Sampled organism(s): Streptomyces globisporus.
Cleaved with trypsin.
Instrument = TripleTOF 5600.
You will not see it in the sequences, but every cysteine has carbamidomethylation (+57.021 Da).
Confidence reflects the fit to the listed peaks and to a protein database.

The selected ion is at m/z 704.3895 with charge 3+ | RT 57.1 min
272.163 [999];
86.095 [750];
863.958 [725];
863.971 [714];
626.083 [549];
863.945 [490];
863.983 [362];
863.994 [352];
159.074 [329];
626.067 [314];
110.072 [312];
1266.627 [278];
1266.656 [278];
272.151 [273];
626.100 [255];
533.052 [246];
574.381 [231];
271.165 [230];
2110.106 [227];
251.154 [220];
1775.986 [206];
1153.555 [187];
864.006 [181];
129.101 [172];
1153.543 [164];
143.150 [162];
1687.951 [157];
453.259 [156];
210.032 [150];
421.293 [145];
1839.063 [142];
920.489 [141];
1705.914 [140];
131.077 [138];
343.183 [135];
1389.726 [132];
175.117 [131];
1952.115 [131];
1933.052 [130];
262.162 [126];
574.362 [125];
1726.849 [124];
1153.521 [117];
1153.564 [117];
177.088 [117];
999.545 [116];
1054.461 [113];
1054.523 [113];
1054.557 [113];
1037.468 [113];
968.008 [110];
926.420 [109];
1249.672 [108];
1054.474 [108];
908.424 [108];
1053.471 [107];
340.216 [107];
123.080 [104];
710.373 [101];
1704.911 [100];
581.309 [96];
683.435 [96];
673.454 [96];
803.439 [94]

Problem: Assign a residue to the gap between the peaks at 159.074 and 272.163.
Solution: The residue matching the gap of 113.089 is leucine or isoleucine (L/I), residue mass 113.084.

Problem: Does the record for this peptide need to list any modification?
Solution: Modifications to report: none.

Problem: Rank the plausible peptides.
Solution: SALLPLLHLVQSEEGYVSR (99%)

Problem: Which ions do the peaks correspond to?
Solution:
  175.117 y(1)
  581.309 y(5)
  926.420 y(8)
  1054.474 y(9)
  1153.543 y(10)
  1266.627 y(11)
  863.958 y(15)++
  920.489 y(16)++
  159.074 b(2)
  272.163 b(3)
  908.424 y(8)-H2O
  1037.468 y(9)-NH3
  86.095 immonium L/I
  110.072 immonium H

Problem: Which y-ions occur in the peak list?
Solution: y1, y5, y8, y9, y10, y11, y15 and y16.

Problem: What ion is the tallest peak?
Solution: m/z: 272.163 | Ion: b(3) | Description: the first 3 residues (SAL), charge 1+

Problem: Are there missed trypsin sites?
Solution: Count: 0.

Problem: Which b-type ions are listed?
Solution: b2 and b3.